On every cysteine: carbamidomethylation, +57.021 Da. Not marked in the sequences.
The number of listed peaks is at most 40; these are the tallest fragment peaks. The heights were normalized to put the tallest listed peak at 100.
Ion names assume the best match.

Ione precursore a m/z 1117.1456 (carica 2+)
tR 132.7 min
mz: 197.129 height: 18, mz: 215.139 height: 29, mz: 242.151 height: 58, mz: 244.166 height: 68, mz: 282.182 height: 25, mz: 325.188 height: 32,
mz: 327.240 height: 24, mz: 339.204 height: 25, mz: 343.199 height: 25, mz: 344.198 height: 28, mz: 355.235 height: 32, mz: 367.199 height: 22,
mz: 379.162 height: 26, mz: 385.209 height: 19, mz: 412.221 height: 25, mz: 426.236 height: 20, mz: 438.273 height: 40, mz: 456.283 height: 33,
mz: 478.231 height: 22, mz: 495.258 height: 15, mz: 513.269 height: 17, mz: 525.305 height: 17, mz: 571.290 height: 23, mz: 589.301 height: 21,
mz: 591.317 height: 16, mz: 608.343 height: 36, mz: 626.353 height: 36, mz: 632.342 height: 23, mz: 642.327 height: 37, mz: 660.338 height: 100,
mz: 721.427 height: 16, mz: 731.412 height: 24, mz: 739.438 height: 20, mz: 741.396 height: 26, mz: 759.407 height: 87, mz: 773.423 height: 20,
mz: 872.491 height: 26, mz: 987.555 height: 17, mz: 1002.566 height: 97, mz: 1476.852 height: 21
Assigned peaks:
y(10)	1002.566
y(2)	244.166
b(3)	242.151
b(5)-H2O	438.273
b(7)-H2O	626.353
b(5)	456.283
b(4)	355.235
int(GSYA)	379.162
int(IPA)	282.182
int(PALG)	339.204
a(4)	327.240
int(PALGSY)	589.301
y(14)	1476.852
b(8)-H2O	739.438
int(PALGS)	426.236
b(6)-H2O	525.305
b(10)-H2O	987.555
Proposed peptides: {"AGIITSTIFTLIPALGSYAVPK": 0.90}
PTMs: none; Explained intensity: 46%; Backbone bonds with an ion: 6 of 21; Source protein: ABC transporter, permease protein (potB, D5REN7); Precursor neutral mass: 2232.277 Da

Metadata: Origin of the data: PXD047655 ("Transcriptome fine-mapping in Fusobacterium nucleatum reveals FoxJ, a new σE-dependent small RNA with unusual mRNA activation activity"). The sample material stems from Fusobacterium nucleatum subsp. nucleatum ATCC 23726. Recorded for this sample: strain: ATCC 23726; material: cells; genome: NZ_CP028109.1. The protease used was trypsin. Data were collected with HCD fragmentation on Orbitrap Fusion.